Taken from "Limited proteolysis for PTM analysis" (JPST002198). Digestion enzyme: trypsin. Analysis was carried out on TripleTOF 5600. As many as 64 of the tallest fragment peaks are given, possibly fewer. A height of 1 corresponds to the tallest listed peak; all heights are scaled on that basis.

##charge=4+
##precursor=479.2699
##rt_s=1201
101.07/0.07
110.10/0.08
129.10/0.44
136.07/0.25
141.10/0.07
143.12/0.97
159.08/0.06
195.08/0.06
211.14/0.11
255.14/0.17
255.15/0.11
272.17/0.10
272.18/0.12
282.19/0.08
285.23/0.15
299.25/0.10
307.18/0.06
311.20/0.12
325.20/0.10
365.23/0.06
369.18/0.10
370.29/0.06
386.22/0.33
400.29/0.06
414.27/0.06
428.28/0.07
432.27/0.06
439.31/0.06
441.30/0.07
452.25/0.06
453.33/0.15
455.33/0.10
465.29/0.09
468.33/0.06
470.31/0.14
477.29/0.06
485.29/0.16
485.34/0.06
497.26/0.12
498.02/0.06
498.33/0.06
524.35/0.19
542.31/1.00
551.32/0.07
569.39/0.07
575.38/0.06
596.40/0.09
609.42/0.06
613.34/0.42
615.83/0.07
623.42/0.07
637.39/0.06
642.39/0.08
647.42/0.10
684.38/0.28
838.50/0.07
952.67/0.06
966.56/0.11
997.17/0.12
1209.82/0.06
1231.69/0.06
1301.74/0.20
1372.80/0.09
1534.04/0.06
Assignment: KVNKPLTGQYTAAGVNPR, almost certain, 99%
PTMs: none
Elemental formula: C84H140N26O25
Calculated monoisotopic mass: 1913.0483 Da
Precursor mass error: +1.1 ppm
Intensity explained: 38%
Backbone bonds with an ion: 9 of 17
Protein: Large ribosomal subunit protein uL3 (rplC, P9WH87)
Location: 61-78
Species: Mycobacterium tuberculosis
Precursor neutral mass: 1913.050 Da
Stretches of unproven order: K1-K4, P5-G8, Y10-T11, P17-R18
Matched peaks: 272.17 y2, 386.22 y3, 485.29 y4, 542.31 y5, 613.34 y6, 684.38 y7, 470.31 b4, 838.50 b8, 966.56 b9, 615.83 b11²⁺, 1301.74 b12, 255.14 y2-NH3, 369.18 y3-NH3, 211.14 b2-NH3, 101.07 imm(Q)